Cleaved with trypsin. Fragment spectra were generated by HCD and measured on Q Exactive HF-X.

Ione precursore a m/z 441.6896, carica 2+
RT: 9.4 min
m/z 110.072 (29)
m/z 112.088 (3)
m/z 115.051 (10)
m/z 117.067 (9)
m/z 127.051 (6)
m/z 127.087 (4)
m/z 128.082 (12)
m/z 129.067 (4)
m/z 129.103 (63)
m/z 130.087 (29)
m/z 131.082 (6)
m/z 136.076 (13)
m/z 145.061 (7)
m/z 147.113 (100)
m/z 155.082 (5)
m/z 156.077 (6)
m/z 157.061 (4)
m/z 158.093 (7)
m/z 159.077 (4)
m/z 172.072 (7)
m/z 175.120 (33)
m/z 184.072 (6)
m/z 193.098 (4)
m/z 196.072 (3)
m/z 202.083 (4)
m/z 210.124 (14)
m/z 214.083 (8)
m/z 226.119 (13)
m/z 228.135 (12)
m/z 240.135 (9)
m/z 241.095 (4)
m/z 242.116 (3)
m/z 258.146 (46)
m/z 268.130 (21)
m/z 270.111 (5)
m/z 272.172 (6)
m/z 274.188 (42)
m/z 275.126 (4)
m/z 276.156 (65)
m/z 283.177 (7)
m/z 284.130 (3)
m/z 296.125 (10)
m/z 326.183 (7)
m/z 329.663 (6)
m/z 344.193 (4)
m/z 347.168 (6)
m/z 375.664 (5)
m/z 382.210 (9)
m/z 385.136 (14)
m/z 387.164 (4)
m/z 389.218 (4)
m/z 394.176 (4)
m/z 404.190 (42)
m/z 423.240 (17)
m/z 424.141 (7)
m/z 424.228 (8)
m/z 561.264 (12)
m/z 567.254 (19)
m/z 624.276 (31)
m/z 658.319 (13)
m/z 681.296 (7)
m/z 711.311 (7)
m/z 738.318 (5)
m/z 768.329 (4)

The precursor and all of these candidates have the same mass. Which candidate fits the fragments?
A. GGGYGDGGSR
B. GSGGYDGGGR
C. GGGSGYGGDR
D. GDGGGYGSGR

GGGSGYGGDR, candidate C. b and y ion matches: 5 for A, 6 for B, 10 for C and 1 for D.

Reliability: very high
Fragment ions: 112.088 is R-17 immonium, 115.051 is b2, 136.076 is Y immonium, 158.093 is y1-17, 172.072 is b3, 175.120 is y1, 184.072 is GGS-18 internal, 202.083 is GGS internal, 241.095 is b4-18, 275.126 is y5-18(2+), 284.130 is y5(2+), 347.168 is y3, 375.664 is y8-18(2+), 387.164 is y4-17, 404.190 is y4, 567.254 is y5, 624.276 is y6, 711.311 is y7, 768.329 is y8